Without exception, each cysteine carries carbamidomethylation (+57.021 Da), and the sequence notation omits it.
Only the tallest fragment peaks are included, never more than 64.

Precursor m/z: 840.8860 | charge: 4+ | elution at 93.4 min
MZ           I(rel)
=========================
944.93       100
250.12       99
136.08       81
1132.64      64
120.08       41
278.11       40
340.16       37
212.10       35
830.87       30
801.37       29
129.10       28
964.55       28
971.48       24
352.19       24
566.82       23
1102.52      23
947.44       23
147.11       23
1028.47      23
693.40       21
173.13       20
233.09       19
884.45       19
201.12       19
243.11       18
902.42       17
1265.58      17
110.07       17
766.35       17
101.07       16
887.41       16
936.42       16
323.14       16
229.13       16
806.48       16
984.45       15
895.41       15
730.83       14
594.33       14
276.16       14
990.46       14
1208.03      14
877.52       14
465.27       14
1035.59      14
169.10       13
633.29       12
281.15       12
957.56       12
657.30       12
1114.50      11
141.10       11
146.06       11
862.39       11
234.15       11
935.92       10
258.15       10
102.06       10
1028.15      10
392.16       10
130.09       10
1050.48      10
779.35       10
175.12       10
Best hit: NYNQGVVGLHEEISDFYEYMSPRPEEEK picked at isotope +1 (prob. 0.90)
Mods: none | Formula: C148H215N37O51S | Calculated mass: 3358.5088 Da | Bonds covered: 13 of 27 | Source protein: Terminal nucleotidyltransferase 4B (TENT4B, Q8NDF8) | Location: 112-139 | Species: Homo sapiens | Measured neutral mass: 3359.515 Da (M+1 peak) | Order taken from the database: N1-Y2, G5-V6, G8-L9, H10-F16, Y17-E18, P22-E26
Marked peaks: 101.07 [Q immonium], 102.06 [E immonium], 110.07 [H immonium], 120.08 [F immonium], 129.10 [y(1)-H2O], 130.09 [y(1)-NH3], 136.08 [Y immonium], 147.11 [y(1)], 250.12 [a(2)], 258.15 [y(2)-H2O], 276.16 [y(2)], 278.11 [b(2)], 392.16 [b(3)], 633.29 [y(10)(2+)], 779.35 [y(12)(2+)], 862.39 [y(21)(3+)], 884.45 [y(7)], 895.41 [y(22)(3+)], 947.44 [y(24)(3+)], 971.48 [y(8)], 1028.15 [y(26)(3+)], 1028.47 [y(26)(3+) M+1], 1102.52 [y(9)], 1208.03 [y(19)(2+)], 1265.58 [y(10)]
Another precursor seems to contribute: KQGSTTDNACHLFAELDPNQPASAIVNFVSK (4+), giving 234.15 [y(2)], 594.33 [y(5)], 693.40 [y(6)], 806.48 [y(7)], 877.52 [y(8)], 964.55 [y(9)], 1035.59 [y(10)], 1132.64 [y(11)]

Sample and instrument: The sample analysed here came from Homo sapiens. Recorded for this sample: material: kidney tissue; method: LC-MS/MS, Q Exactive HF. Digestion: trypsin. Peptide fragmentation: HCD.